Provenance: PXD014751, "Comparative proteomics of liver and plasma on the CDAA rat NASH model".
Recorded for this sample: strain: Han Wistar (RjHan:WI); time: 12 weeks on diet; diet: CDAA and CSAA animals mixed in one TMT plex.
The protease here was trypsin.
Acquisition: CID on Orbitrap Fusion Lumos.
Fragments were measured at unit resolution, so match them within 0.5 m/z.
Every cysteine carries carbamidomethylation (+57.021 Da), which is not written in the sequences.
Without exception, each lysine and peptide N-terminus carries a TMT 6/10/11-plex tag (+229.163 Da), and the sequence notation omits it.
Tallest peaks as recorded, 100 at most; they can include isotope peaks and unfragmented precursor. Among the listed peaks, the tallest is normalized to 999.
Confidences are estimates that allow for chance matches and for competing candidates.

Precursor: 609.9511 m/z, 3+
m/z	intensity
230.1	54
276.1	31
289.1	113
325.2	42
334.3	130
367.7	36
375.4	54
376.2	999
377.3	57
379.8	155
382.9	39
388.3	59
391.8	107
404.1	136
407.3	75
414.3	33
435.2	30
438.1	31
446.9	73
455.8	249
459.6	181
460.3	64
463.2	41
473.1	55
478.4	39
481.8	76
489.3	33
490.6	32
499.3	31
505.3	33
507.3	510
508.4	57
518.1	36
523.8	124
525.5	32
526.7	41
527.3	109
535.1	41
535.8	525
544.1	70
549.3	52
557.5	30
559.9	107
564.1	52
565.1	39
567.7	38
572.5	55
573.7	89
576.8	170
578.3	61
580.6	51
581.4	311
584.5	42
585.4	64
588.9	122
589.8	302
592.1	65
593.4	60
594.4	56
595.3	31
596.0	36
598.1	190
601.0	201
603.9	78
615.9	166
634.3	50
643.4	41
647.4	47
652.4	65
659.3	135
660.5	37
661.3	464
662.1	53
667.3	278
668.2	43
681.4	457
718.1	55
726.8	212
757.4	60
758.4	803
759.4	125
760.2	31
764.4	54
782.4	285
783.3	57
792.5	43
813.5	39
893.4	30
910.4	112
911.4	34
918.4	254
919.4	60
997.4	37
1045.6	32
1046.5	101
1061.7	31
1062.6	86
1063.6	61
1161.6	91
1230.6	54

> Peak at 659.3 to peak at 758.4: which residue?
With a residue mass of 99.1, valine (V) matches the gap of 99.1.

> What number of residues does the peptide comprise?
11 residues long.

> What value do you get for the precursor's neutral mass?
(m/z − 1.00728) × 3 = 1826.831 Da.

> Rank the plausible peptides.
* ANEDVCQDCMK, firm, 99%

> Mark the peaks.
334.3 = y3++, 376.2 = y1, 377.3 = y1 isotope, 379.8 = b5++, 391.8 = y4++, 455.8 = y5++, 459.6 = b6++, 507.3 = y2, 508.4 = y2 isotope, 523.8 = b7++, 535.8 = y6++, 581.4 = b8++, 585.4 = y7++, 659.3 = b4, 660.5 = b4 isotope, 661.3 = b9++, 667.3 = y3, 668.2 = y3 isotope, 726.8 = b10++, 758.4 = b5, 759.4 = b5 isotope, 782.4 = y4, 783.3 = y4 isotope, 910.4 = y5, 911.4 = y5 isotope, 918.4 = b6, 919.4 = b6 isotope, 1046.5 = b7, 1161.6 = b8

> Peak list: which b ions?
b4, b5, b6, b7, b8, b9 and b10.

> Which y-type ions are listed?
y1, y2, y3, y4, y5, y6 and y7.

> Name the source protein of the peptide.
Prosaposin (Psap, P10960), residues 192 to 202.

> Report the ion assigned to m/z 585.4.
What appears at m/z 585.4 is y7++, namely the last 7 residues (VCQDCMK), charge 2+.